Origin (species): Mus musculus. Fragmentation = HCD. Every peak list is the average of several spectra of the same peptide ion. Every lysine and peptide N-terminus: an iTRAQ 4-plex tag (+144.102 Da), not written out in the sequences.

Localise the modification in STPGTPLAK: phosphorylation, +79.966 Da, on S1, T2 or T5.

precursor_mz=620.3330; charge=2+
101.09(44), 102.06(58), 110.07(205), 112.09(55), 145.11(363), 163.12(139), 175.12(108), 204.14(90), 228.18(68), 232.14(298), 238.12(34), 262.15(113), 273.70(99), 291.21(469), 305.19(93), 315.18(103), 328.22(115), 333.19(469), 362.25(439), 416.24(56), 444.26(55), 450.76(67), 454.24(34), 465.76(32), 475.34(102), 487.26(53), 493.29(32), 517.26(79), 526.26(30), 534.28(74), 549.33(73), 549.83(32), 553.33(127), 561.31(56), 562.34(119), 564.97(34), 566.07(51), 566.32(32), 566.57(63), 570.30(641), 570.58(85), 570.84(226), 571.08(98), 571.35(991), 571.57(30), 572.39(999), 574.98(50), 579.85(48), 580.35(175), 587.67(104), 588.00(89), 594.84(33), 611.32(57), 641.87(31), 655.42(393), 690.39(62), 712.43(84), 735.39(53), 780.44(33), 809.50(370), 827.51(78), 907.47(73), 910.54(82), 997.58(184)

The peptide is STPGT(ph)PLAK; the site is T5. T5, not T2, is consistent with b2 at 333.19, b4 at 487.26 and y7 at 907.47. For b1 at 232.14, b2 at 333.19 and y7 at 907.47, T5 gives a match and placement on S1 gives none.

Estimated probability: 99%
Explained peaks: 145.11: whole tag | 204.14: a1 | 232.14: b1 | 291.21: y1 | 305.19: a2 | 315.18: b2-H2O | 328.22: y5-H3PO4 2+ | 333.19: b2 | 362.25: y2 | 454.24: y7 2+ | 475.34: y3 | 487.26: b4 | 570.30: b5-H3PO4 | 571.35: precursor-H3PO4 2+ | 572.39: y4 | 611.32: precursor-H2O 2+ | 655.42: y5-H3PO4 | 712.43: y6-H3PO4 | 735.39: y5-H2O | 780.44: b7-H3PO4 | 809.50: y7-H3PO4 | 907.47: y7 | 910.54: y8-H3PO4